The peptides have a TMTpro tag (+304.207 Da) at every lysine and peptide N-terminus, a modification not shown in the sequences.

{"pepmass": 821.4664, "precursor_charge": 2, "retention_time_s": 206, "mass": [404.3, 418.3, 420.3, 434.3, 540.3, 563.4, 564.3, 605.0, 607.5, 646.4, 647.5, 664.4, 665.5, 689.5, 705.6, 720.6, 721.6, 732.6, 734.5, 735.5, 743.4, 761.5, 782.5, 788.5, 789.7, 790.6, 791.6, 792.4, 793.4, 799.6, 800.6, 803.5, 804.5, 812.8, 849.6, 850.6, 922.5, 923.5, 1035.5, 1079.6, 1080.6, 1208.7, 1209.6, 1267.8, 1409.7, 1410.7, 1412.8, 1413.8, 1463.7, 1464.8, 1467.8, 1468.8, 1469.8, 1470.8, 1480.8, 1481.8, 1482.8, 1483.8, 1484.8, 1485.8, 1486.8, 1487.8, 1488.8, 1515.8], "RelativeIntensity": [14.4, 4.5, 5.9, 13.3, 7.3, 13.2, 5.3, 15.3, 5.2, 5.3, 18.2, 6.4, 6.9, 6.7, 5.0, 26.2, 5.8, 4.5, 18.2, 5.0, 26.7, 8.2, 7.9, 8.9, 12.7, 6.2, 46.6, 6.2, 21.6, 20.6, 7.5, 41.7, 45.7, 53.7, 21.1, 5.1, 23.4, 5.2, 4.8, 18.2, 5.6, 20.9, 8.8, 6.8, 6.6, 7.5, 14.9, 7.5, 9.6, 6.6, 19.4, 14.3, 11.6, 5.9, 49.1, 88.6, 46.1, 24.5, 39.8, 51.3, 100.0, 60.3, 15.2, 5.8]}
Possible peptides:
  EETEELKR (confidence 99%)
Mods: only the fixed ones | Elemental formula: C58[13C]14H122N14[15N]4O24 | Calculated mass: 1640.9230 Da | Share of listed intensity explained: 28% | Bond coverage: 7 of 7 | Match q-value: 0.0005 | Protein: X-ray repair cross-complementing protein 6 (XRCC6, P12956) | Observed mass: 1640.918 Da | Residues the ladder does not order: none
Fragment ions:
434.3  b1
540.3  y6++
563.4  b2
564.3  b2 isotope
605.0  y7++
607.5  y2
646.4  b3-H2O
664.4  b3
720.6  y3
721.6  y3 isotope
734.5  b7++
793.4  b4
812.8  parent-H2O++
849.6  y4
850.6  y4 isotope
922.5  b5
923.5  b5 isotope
1035.5  b6
1079.6  y6
1080.6  y6 isotope
1208.7  y7
1209.6  y7 isotope
1467.8  b7
1468.8  b7 isotope

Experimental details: The sample analysed here came from Homo sapiens. Conditions of this sample: strain: HEK293T; material: cultured cells; extract: AHA-labelled newly synthesized proteins, streptavidin enrichment. Proteins were cut into peptides with trypsin. Spectra were acquired by CID fragmentation; the instrument was Orbitrap Fusion Lumos. Low-resolution MS/MS; allow 0.5 m/z on fragment masses.